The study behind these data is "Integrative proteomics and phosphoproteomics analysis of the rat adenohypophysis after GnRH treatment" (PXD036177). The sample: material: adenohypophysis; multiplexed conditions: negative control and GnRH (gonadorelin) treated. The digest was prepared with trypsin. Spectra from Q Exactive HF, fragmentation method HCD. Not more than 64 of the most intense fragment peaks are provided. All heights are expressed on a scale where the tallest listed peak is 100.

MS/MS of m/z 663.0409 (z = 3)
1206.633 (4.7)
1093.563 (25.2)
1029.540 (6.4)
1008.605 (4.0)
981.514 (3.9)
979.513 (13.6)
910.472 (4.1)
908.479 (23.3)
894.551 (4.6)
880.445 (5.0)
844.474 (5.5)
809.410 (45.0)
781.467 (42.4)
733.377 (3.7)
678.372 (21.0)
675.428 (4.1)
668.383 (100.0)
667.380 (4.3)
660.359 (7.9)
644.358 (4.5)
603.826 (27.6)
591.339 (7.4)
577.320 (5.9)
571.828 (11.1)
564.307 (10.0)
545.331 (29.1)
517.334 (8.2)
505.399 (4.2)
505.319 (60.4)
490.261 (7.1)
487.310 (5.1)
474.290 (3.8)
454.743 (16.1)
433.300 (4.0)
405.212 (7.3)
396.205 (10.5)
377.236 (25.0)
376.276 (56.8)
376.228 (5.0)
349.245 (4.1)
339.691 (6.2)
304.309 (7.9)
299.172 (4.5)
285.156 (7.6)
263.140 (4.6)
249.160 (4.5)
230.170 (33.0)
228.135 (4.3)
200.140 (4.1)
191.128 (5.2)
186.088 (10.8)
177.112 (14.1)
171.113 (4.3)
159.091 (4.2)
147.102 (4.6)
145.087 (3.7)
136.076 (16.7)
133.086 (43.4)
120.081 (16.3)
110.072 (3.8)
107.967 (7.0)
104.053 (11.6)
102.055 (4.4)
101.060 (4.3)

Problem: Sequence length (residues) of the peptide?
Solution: Residues: 13.

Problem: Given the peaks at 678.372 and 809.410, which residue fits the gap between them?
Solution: Here the gap is 131.038, a match for methionine (M) with its residue mass of 131.040.

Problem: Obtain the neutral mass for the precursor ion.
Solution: Neutral mass: 1986.101 Da; formula: (m/z − 1.00728) × 3.

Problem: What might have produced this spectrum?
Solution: [TMT6plex]-TLM[Oxidation]SMVANLLYEK[TMT6plex]
Probability: 0.99

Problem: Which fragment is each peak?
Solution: 102.055 is Imm-E | 104.053 is Imm-M | 136.076 is Imm-Y | 171.113 is int. VA | 186.088 is int. AN | 200.140 is int. NL-CO | 228.135 is int. NL | 230.170 is tag ion | 285.156 is int. VAN | 299.172 is int. ANL | 376.276 is y1 | 487.310 is y2-H2O | 505.319 is y2 | 591.339 is b3 | 660.359 is b4-H2O | 668.383 is y3 | 678.372 is b4 | 781.467 is y4 | 809.410 is b5 | 894.551 is y5 | 908.479 is b6 | 979.513 is b7 | 1093.563 is b8 | 1206.633 is b9

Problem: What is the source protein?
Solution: Proteasome subunit beta type-3 (Psmb3, P40112), residues 86 to 98; it is shared, with other genes numbering 1.

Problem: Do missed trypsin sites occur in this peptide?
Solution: The peptide contains none.

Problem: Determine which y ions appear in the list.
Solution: y1, y2, y3, y4 and y5.

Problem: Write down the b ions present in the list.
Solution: b3, b4, b5, b6, b7, b8 and b9.